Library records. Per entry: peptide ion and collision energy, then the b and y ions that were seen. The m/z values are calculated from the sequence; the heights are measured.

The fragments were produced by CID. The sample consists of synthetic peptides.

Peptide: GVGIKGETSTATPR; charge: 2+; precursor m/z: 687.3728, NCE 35
BEGIN PEAKS
214.12 / 50 = b3
272.17 / 40 = y2
327.20 / 80 = b4
373.22 / 40 = y3
444.26 / 30 = y4
455.30 / 20 = b5
512.32 / 30 = b6
524.28 / 280 = y10++
545.30 / 40 = y5
551.79 / 20 = b12++
580.82 / 50 = y11++
600.32 / 40 = b13++
609.33 / 250 = y12++
632.34 / 80 = y6
641.36 / 70 = b7
658.86 / 30 = y13++
733.38 / 170 = y7
742.41 / 30 = b8
862.43 / 100 = y8
919.45 / 999 = y9
930.49 / 20 = b10
1001.53 / 30 = b11
1047.54 / 350 = y10
1102.57 / 50 = b12
1217.65 / 20 = y12
END PEAKS

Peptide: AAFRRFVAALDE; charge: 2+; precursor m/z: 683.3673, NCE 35
BEGIN PEAKS
263.09 / 10 = y2
446.25 / 20 = b4
460.27 / 10 = b8++
495.79 / 40 = b9++
538.80 / 40 = y9++
552.33 / 50 = b10++
602.35 / 10 = b5
609.84 / 999 = b11++
920.48 / 10 = y8
END PEAKS

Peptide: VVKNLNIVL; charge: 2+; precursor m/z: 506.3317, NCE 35
BEGIN PEAKS
199.14 / 70 = b2
231.17 / 200 = y2
327.24 / 60 = b3
344.25 / 30 = y3
391.25 / 320 = b7++
407.26 / 10 = y7++
441.28 / 999 = b4
456.80 / 30 = y8++
458.30 / 70 = y4
554.37 / 140 = b5
571.38 / 10 = y5
668.41 / 130 = b6
685.42 / 40 = y6
781.49 / 709 = b7
813.52 / 260 = y7
880.56 / 160 = b8
912.59 / 10 = y8
END PEAKS

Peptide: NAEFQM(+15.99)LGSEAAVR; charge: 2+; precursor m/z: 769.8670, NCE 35
BEGIN PEAKS
274.19 / 100 = y2
315.13 / 160 = b3
345.22 / 180 = y3
416.26 / 260 = y4
462.20 / 90 = b4
539.27 / 50 = y10++
545.30 / 180 = y5
590.26 / 70 = b5
612.81 / 180 = y11++
632.34 / 270 = y6
677.33 / 260 = y12++
689.36 / 999 = y7
712.85 / 130 = y13++
737.29 / 280 = b6
802.44 / 450 = y8
850.38 / 300 = b7
907.40 / 70 = b8
949.48 / 440 = y9
994.43 / 50 = b9
1077.54 / 460 = y10
1123.47 / 100 = b10
1194.51 / 140 = b11
1224.60 / 519 = y11
1265.55 / 110 = b12
1353.65 / 90 = y12
1364.62 / 250 = b13
END PEAKS

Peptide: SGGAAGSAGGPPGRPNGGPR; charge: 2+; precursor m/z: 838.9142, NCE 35
BEGIN PEAKS
272.17 / 18 = y2
329.19 / 36 = y3
344.16 / 54 = b5
386.21 / 89 = y4
401.18 / 36 = b6
488.21 / 143 = b7
500.26 / 54 = y5
502.77 / 143 = y10++
531.28 / 125 = y11++
540.76 / 18 = b14++
559.25 / 71 = b8
595.31 / 54 = y13++
597.31 / 999 = y6
616.27 / 36 = b9
638.83 / 71 = y14++
646.31 / 36 = b16++
667.34 / 107 = y15++
673.29 / 71 = b10
674.82 / 268 = b17++
702.86 / 107 = y16++
738.38 / 143 = y17++
751.86 / 54 = b19++
753.41 / 54 = y7
766.89 / 250 = y18++
795.40 / 89 = y19++
810.43 / 36 = y8
907.49 / 36 = y9
1004.54 / 89 = y10
1061.56 / 36 = y11
1080.52 / 642 = b14
1118.58 / 71 = y12
1189.62 / 54 = y13
1291.61 / 196 = b16
1348.64 / 71 = b17
1405.66 / 71 = b18
1475.75 / 18 = y17
1502.71 / 89 = b19
END PEAKS

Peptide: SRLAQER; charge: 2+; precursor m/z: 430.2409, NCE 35
BEGIN PEAKS
175.12 / 549 = y1
214.63 / 20 = b4++
244.14 / 210 = b2
252.13 / 40 = y4++
304.16 / 80 = y2
308.67 / 10 = y5++
343.19 / 10 = b6++
357.22 / 160 = b3
386.72 / 80 = y6++
503.26 / 450 = y4
556.32 / 340 = b5
616.34 / 969 = y5
685.36 / 999 = b6
END PEAKS